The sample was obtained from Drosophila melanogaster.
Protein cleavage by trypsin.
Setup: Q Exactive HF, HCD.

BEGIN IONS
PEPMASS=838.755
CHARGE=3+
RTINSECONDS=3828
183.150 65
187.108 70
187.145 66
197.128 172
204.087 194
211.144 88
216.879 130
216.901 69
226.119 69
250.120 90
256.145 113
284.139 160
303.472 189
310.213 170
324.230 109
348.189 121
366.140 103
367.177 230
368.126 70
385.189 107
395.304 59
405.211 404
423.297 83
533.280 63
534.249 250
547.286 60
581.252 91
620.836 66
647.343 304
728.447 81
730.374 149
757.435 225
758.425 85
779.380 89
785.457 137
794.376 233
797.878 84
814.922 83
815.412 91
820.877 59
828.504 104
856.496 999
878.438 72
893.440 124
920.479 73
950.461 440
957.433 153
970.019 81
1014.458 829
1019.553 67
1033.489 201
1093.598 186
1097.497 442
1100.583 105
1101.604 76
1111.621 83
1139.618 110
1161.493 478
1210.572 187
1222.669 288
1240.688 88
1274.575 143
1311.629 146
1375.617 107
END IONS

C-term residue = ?
That is lysine (K).

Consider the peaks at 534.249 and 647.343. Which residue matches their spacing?
The spacing of 113.094 matches leucine or isoleucine (L/I), whose residue mass is 113.084.

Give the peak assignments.
856.50 b9 | 1014.46 y10 | 1161.49 y11 | 1097.50 y11-CH4SO | 950.46 y10-CH4SO | 405.21 y5 | 647.34 y7 | 1222.67 b12-H2O | 534.25 y6 | 794.38 y8 | 367.18 int PWT-H2O | 1210.57 y12-CH4SO | 197.13 b2 | 310.21 b3 | 284.14 int PW | 957.43 y9 | 730.37 y8-CH4SO | 1311.63 y13-CH4SO | 1274.58 y12 | 785.46 b8 | 893.44 y9-CH4SO | 348.19 y4 | 256.15 int PW-CO | 1139.62 b11 | 324.23 int PLI | 1375.62 y13 | 385.19 int PWT | 828.50 a9 | 581.25 y11 2+ | 1240.69 b12 | 211.14 int PL | 423.30 b4 | 728.45 b7 | 368.13 int M(+15.99)GY | 226.12 int GAP | 183.15 int PL-CO | 395.30 a4 | 820.88 y15-H2O 2+

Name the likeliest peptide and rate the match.
VPLIGFTGAPWTLM(+15.99)GYM(+15.99)IEGGGSK, probability 0.99

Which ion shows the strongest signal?
Ion: b9. m/z: 856.496. Corresponds to the first 9 residues (VPLIGFTGA), charge 1+.

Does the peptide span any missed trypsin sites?
No.

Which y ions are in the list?
y4, y5, y6, y7, y8, y9, y10, y11, y12 and y13.

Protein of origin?
Uroporphyrinogen decarboxylase (Urod, Q9V595), residues 144 to 167.